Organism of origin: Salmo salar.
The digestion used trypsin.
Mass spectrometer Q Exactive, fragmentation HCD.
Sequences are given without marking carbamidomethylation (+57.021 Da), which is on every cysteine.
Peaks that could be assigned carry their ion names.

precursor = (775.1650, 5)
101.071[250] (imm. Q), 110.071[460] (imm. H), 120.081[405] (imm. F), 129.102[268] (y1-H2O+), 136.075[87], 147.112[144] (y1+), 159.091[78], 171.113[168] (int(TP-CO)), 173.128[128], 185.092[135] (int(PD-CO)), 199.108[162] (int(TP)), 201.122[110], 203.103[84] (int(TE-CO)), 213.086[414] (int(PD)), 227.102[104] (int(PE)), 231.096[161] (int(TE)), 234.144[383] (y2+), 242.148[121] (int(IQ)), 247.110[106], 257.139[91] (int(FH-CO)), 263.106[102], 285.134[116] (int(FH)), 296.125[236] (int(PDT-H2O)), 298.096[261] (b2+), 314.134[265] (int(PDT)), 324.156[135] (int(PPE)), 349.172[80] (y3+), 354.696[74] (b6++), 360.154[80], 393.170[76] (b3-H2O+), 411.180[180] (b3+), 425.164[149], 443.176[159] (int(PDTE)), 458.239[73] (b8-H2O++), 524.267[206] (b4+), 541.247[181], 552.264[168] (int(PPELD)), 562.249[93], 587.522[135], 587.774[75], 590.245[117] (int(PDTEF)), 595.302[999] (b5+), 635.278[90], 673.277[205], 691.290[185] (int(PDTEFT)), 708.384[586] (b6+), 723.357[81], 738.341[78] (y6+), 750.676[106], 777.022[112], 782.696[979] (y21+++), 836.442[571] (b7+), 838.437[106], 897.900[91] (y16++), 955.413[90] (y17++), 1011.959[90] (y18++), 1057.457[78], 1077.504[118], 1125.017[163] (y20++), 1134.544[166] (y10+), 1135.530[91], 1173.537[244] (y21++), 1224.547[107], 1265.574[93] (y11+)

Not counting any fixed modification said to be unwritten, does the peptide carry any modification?
No, none.

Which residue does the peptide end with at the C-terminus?
The residue is lysine (K).

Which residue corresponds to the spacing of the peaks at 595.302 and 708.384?
The two peaks differ by 113.082; this matches leucine or isoleucine (L/I), residue mass 113.084.

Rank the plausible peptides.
{"HCILAIQPDTEFTPPELDASSFHMGPELCTKDSK": "99%"}